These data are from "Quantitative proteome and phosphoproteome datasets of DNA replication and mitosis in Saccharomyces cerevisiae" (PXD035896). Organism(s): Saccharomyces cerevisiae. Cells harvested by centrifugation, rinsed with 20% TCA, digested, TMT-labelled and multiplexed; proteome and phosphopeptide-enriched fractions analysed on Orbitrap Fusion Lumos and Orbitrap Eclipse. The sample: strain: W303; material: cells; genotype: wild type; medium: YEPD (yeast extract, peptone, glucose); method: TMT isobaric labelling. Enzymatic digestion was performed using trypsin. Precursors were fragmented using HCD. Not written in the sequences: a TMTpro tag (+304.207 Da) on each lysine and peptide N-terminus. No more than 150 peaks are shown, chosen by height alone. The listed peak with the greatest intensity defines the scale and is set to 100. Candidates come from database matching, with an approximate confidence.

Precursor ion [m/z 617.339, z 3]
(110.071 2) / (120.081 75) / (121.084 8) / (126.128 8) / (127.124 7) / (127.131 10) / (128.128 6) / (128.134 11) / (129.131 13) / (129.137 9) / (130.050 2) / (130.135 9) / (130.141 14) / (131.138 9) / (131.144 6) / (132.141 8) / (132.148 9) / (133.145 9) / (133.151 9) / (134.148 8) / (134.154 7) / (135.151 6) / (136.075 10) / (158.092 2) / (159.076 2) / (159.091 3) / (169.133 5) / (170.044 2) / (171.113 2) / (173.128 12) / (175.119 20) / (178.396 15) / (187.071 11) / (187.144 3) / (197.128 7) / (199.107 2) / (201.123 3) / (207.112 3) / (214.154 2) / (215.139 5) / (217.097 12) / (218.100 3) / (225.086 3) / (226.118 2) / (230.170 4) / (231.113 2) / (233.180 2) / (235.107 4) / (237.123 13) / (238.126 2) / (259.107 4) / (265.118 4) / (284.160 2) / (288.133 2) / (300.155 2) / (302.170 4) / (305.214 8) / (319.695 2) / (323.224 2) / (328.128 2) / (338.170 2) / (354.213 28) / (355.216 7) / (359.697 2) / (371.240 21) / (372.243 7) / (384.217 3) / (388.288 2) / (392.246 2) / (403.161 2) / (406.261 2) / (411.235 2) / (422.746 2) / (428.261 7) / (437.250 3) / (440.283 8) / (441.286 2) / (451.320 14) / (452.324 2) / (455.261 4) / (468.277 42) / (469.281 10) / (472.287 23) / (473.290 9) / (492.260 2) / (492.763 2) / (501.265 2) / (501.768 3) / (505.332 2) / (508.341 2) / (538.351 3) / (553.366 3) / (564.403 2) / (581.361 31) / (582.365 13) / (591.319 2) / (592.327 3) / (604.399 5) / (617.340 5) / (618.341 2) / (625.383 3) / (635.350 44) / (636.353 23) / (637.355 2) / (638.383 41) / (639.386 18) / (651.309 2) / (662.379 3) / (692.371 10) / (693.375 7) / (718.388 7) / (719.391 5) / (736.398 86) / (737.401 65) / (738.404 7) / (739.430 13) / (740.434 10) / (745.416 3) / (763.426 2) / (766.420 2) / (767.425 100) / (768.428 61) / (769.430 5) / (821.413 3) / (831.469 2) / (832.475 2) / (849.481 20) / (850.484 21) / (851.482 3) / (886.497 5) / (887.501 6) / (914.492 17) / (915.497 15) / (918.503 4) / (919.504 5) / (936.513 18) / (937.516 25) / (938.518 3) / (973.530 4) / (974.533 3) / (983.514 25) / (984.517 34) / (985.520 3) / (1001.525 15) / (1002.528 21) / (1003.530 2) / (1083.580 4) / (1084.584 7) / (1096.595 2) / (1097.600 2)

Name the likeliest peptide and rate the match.
YLGEFSITYTPVR, probability 0.99

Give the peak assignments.
120.081 -> Imm-F | 121.084 -> Imm-F 13C | 126.128 -> reporter | 127.124 -> reporter | 127.131 -> reporter | 128.128 -> reporter | 128.134 -> reporter | 129.131 -> reporter | 129.137 -> reporter | 130.135 -> reporter | 130.141 -> reporter | 131.138 -> reporter | 131.144 -> reporter | 132.141 -> reporter | 132.148 -> reporter | 133.145 -> reporter | 133.151 -> reporter | 134.148 -> reporter | 134.154 -> reporter | 135.151 -> reporter | 136.075 -> Imm-Y | 158.092 -> y1-17 | 159.076 -> internal GE-28 | 169.133 -> internal PV-28 | 171.113 -> internal LG | 173.128 -> internal SI-28 | 175.119 -> y1 | 187.071 -> internal GE | 187.144 -> internal IT-28 | 197.128 -> internal PV | 199.107 -> internal TP | 201.123 -> internal SI | 207.112 -> internal FS-28 | 215.139 -> internal IT | 217.097 -> internal FS-18 | 218.100 -> internal FS-18 13C | 235.107 -> internal FS | 237.123 -> internal TY-28 | 238.126 -> internal TY-28 13C | 265.118 -> internal TY | 284.160 -> internal SIT-18 | 300.155 -> internal LGE | 302.170 -> internal SIT | 305.214 -> cleaved tag | 354.213 -> y3-17 | 355.216 -> y3-17 13C | 359.697 -> y6-18^2 | 371.240 -> y3 | 372.243 -> y3 13C | 440.283 -> a1 | 441.286 -> a1 13C | 455.261 -> y4-17 | 468.277 -> b1 | 469.281 -> b1 13C | 472.287 -> y4 | 473.290 -> y4 13C | 553.366 -> a2 | 581.361 -> b2 | 582.365 -> b2 13C | 617.340 -> p^3 | 635.350 -> y5 | 636.353 -> y5 13C | 637.355 -> y5 13C2 | 638.383 -> b3 | 639.386 -> b3 13C | 718.388 -> y6-18 | 719.391 -> y6-18 13C | 736.398 -> y6 | 737.401 -> y6 13C | 738.404 -> y6 13C2 | 739.430 -> a4 | 740.434 -> a4 13C | 767.425 -> b4 | 768.428 -> b4 13C | 769.430 -> b4 13C2 | 831.469 -> y7-18 | 849.481 -> y7 | 850.484 -> y7 13C | 851.482 -> y7 13C2 | 886.497 -> a5 | 914.492 -> b5 | 915.497 -> b5 13C | 918.503 -> y8-18 | 919.504 -> y8-18 13C | 936.513 -> y8 | 973.530 -> a6 | 974.533 -> a6 13C | 983.514 -> b6-18 | 1001.525 -> b6 | 1083.580 -> y9 | 1096.595 -> b7-18 | 1097.600 -> b7-18 13C

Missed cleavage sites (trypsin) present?
Zero missed sites.